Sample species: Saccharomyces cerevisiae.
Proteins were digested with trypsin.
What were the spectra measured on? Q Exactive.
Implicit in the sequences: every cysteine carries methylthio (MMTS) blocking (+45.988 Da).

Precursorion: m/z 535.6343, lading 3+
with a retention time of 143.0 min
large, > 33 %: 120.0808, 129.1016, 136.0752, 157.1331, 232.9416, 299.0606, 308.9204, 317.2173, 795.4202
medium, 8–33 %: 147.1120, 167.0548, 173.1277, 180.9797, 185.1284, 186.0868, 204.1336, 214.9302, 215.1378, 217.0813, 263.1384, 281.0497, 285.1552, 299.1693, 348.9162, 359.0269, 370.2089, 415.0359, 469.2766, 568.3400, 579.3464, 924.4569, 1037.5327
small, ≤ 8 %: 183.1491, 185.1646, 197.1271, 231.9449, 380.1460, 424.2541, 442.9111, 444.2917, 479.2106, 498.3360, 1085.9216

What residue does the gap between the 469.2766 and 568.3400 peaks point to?
The residue mass of valine (V) is 99.0684, which matches the gap of 99.0634.

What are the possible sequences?
  ALNAVVLESEYVLGK - very high, 99%

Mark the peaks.
147.1120: y(1) | 204.1336: y(2) | 317.2173: y(3) | 579.3464: y(5) | 795.4202: y(7) | 924.4569: y(8) | 1037.5327: y(9) | 185.1284: b(2) | 299.1693: b(3) | 370.2089: b(4) | 469.2766: b(5) | 568.3400: b(6) | 129.1016: y(1)-H2O | 157.1331: a(2) | 285.1552: internal-NAV | 380.1460: internal-SEY | 479.2106: internal-SEYV | 136.0752: Y immonium

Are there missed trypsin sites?
Zero missed sites.

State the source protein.
Copper-transporting ATPase (CCC2, P38995), residues 688 to 702.